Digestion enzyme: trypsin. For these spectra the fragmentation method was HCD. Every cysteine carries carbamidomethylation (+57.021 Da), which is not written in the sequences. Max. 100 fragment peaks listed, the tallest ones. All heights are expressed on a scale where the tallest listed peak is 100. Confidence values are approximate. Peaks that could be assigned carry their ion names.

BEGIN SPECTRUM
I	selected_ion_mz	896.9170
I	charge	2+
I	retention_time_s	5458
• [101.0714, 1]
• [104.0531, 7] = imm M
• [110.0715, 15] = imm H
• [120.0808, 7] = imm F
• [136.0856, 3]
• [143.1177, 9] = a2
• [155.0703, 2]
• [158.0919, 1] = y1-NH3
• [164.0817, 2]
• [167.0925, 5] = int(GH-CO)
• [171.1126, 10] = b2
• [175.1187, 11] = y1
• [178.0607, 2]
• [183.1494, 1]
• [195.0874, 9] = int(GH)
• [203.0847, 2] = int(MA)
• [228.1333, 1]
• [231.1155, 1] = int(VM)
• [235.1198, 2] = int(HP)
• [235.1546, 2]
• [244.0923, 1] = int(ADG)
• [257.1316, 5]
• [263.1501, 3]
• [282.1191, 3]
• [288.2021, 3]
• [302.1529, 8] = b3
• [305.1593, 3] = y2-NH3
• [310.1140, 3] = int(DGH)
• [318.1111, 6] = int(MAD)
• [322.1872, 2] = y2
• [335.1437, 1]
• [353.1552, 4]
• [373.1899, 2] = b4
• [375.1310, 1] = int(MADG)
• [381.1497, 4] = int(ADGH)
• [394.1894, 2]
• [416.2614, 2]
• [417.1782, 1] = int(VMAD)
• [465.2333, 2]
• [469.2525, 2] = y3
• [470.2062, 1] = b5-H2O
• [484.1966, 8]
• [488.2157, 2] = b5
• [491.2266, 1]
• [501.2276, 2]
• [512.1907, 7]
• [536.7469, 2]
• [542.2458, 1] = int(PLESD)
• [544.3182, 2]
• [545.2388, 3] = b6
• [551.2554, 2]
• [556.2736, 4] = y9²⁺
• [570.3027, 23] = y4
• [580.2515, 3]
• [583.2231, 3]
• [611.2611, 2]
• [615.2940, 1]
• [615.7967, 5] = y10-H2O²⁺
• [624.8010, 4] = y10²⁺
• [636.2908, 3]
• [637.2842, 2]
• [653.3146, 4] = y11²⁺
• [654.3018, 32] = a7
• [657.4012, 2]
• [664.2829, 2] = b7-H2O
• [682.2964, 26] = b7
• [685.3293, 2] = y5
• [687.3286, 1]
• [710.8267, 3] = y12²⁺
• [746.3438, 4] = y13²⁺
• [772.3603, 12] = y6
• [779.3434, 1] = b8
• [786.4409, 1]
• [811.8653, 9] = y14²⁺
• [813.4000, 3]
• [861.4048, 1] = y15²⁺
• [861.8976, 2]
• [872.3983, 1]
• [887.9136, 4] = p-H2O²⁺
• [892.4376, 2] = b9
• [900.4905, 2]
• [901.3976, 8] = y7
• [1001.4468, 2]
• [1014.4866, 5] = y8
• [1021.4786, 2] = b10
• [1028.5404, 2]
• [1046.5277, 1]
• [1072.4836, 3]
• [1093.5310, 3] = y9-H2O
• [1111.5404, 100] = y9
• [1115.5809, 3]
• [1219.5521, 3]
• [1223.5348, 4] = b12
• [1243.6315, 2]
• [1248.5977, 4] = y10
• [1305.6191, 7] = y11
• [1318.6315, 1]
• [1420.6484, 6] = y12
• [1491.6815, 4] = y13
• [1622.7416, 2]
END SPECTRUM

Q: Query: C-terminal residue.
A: R, arginine.

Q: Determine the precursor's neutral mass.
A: It is 1791.819 Da, since (m/z − 1.00728) × 2 gives that value.

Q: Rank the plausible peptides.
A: AVMADGHPLESDTFFR (confidence 0.99)
Likely interfering peptide: RELCQGQEAFVQQSQNELQQIR, 3+, precursor 897.11. Ions: y2 288.20, y3 416.26, y4 544.32, y5 657.40, y6 786.44, b7 872.40, y7 900.49, b8 1001.45, y8 1028.54, b9 1072.48, y9 1115.58, b10 1219.55, y10 1243.63